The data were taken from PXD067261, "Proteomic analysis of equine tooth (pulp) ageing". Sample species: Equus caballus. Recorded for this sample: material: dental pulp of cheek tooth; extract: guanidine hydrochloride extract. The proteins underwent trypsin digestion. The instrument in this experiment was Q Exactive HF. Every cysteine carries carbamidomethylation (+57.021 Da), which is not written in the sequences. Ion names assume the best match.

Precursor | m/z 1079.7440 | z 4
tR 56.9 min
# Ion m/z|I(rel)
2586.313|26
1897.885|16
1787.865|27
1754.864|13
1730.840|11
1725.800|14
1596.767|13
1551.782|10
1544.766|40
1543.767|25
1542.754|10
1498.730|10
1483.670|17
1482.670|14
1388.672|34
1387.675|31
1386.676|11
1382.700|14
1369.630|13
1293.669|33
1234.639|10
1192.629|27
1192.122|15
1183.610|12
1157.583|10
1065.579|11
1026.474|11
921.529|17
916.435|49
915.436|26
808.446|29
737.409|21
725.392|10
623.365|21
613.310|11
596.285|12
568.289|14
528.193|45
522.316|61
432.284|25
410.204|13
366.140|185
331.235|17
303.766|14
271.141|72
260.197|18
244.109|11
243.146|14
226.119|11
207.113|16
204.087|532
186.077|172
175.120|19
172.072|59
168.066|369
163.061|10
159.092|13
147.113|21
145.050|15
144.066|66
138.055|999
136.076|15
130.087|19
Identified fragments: 138.055 oxonium HexNAc fragment; 144.066 oxonium HexNAc fragment; 168.066 oxonium HexNAc-2H2O; 172.072 internal-NG; 175.120 y1; 186.077 oxonium HexNAc-H2O; 204.087 oxonium HexNAc; 366.140 oxonium HexHexNAc; 522.316 y4; 528.193 oxonium Hex2HexNAc; 623.365 y5; 737.409 y6; 808.446 y7; 921.529 y8; 1065.579 y10; 1192.122 Y0(2+); 1192.629 Y0(2+) iso1; 1293.669 Y1(2+); 1551.782 y15; 2586.313 Y1
Candidate peptides: {"LGLSFNSISAVDNGSLANTPHLR, glycosylated (about 1931 Da of glycan, composition uncertain), taking the precursor as the M+2 isotope peak": "very likely, 90%"}